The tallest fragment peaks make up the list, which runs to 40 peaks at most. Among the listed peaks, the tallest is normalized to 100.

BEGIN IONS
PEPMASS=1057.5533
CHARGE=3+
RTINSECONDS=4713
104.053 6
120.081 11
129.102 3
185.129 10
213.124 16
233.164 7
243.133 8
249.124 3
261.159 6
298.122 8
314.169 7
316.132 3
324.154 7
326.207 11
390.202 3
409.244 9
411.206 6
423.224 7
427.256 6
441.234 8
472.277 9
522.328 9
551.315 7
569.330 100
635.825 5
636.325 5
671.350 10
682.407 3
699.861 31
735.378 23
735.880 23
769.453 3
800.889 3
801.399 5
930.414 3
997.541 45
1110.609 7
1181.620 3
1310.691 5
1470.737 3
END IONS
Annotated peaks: 472.277: y4, 569.330: y5, 682.407: y6, 769.453: y7, 997.541: y9, 1110.609: y10, 1310.691: y12, 213.124: b2, 326.207: b3, 427.256: b4, 635.825: b12^2, 671.350: b13^2, 699.861: b14^2, 735.378: b15^2, 800.889: b16^2, 129.102: y1-H2O, 551.315: y5-H2O, 1470.737: y28-H2O^2, 409.244: b4-H2O, 522.328: b5-H2O, 1181.620: b11-H2O, 185.129: a2, 233.164: internal-FL-CO, 243.133: internal-LE, 261.159: internal-FL, 298.122: internal-PMS-H2O, 314.169: internal-LEA, 316.132: internal-PMS, 324.154: internal-PPE, 390.202: internal-FLE, 423.224: internal-PPEV, 104.053: imm M, 120.081: imm F, 636.325: b12^2+i, 735.880: b15^2+i
Candidates: {"[+42.0106]-AVLTIDEKGTEAAGAMFLEAIPMSIPPEVK": "high, 85%"}
Modifications: acetylation on the N-terminus; Elemental formula: C142H232N32O45S2; Calculated mass: 3169.6291 Da; Error: +2.8 ppm; Matched intensity: 95%; Cleavages seen: 15 of 29; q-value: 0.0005; From protein: Alpha-1-antitrypsin (SERPINA1, P01009); Protein positions: 360-389; Residues the ladder does not order: A1-V2, I5-A12, F17-L18, E19-A20, P22-M23, P27-K30

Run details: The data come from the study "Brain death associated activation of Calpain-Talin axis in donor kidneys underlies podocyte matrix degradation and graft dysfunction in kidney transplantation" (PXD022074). Derived from Homo sapiens. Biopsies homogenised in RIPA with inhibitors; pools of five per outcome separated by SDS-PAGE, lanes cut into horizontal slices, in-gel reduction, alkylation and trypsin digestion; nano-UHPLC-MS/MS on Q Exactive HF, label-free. Sample details: run type: fraction series; material: kidney cortex biopsy, pooled; fraction: gel slice 12. Proteolysis: trypsin. Instrument used: Q Exactive HF.